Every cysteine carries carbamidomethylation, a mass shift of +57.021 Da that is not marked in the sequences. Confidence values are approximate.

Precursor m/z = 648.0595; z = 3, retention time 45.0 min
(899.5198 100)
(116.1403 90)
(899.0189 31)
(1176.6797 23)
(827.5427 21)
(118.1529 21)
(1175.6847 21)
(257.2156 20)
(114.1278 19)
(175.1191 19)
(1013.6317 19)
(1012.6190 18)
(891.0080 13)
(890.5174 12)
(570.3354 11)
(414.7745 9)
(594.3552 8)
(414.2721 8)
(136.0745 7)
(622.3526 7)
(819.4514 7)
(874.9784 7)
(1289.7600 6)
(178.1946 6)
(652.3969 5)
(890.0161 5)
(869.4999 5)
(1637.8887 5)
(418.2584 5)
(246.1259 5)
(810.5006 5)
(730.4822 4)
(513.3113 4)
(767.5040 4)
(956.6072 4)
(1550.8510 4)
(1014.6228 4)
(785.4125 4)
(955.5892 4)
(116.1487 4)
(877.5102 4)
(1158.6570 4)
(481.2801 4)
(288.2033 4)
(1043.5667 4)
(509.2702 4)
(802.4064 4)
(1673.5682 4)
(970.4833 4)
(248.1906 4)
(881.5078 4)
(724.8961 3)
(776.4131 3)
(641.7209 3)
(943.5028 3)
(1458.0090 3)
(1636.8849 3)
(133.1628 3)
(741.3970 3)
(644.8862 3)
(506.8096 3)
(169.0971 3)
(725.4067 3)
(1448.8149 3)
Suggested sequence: [+32.0564]-LK[+32.0564]STCIYGGAPK[+32.0564]GPQIR (confidence 90%)
PTMs: a deuterated dimethyl label on the N-terminus, a deuterated dimethyl label on K2 and a deuterated dimethyl label on K12
Theoretical neutral mass: 1941.1623 Da
Matched intensity: 38%
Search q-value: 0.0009
Residues whose order the peaks leave open: S3-T4, G9-A10, P14-Q15
Peak labels:
(899.5198 100) <unknown>
(116.1403 90) <unknown>
(899.0189 31) <y16^2+>
(1176.6797 23) <y11 isotope>
(827.5427 21) <y7>
(118.1529 21) <a1>
(1175.6847 21) <y11>
(257.2156 20) <unknown>
(114.1278 19) <unknown>
(175.1191 19) <y1>
(1013.6317 19) <unknown>
(1012.6190 18) <y10>
(891.0080 13) <unknown>
(890.5174 12) <y16-17^2+>
(570.3354 11) <y5>
(414.7745 9) <unknown>
(594.3552 8) <unknown>
(414.2721 8) <y7^2+>
(136.0745 7) <Imm-Y>
(622.3526 7) <unknown>
(819.4514 7) <unknown>
(874.9784 7) <unknown>
(1289.7600 6) <unknown>
(178.1946 6) <unknown>
(652.3969 5) <unknown>
(890.0161 5) <y16-18^2+>
(869.4999 5) <unknown>
(1637.8887 5) <y15 isotope>
(418.2584 5) <unknown>
(246.1259 5) <unknown>
(810.5006 5) <y7-17>
(730.4822 4) <y6>
(513.3113 4) <y4>
(767.5040 4) <b6>
(956.6072 4) <unknown>
(1550.8510 4) <unknown>
(1014.6228 4) <unknown>
(785.4125 4) <unknown>
(955.5892 4) <y9>
(116.1487 4) <unknown>
(877.5102 4) <unknown>
(1158.6570 4) <y11-17>
(481.2801 4) <unknown>
(288.2033 4) <y2>
(1043.5667 4) <unknown>
(509.2702 4) <internal-K[+32.0564]STC>
(802.4064 4) <unknown>
(1673.5682 4) <unknown>
(970.4833 4) <unknown>
(248.1906 4) <unknown>
(881.5078 4) <unknown>
(724.8961 3) <y13^2+>
(776.4131 3) <unknown>
(641.7209 3) <unknown>
(943.5028 3) <unknown>
(1458.0090 3) <unknown>
(1636.8849 3) <y15>
(133.1628 3) <unknown>
(741.3970 3) <unknown>
(644.8862 3) <y12^2+>
(506.8096 3) <y10^2+>
(169.0971 3) <unknown>
(725.4067 3) <unknown>
(1448.8149 3) <y13>

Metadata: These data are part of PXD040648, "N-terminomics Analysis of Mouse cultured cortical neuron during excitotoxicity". organism=Mus musculus. The study asks which neuronal proteins are proteolytically processed during glutamate-induced excitotoxicity, using N-terminomics (TAILS) on cultured mouse cortical neurons. Untreated neurons and neurons treated with 100 µM glutamate, with or without 20 µM calpeptin, for 30 or 240 min were differentially dimethyl-labelled and combined 1:1, in three biological replicates. These runs appear to be fractions of a calpeptin plus glutamate, 240 min, replicate 3 mix. Recorded for this sample: strain: C57BL/6; material: primary cortical neurons (embryonic, 7 days in vitro); medium: neurobasal medium with B27; extract: N-terminal peptide enrichment (TAILS); fraction: fraction 2. The proteins had been digested by trypsin. The instrument was LTQ Orbitrap, and the fragmentation method was HCD.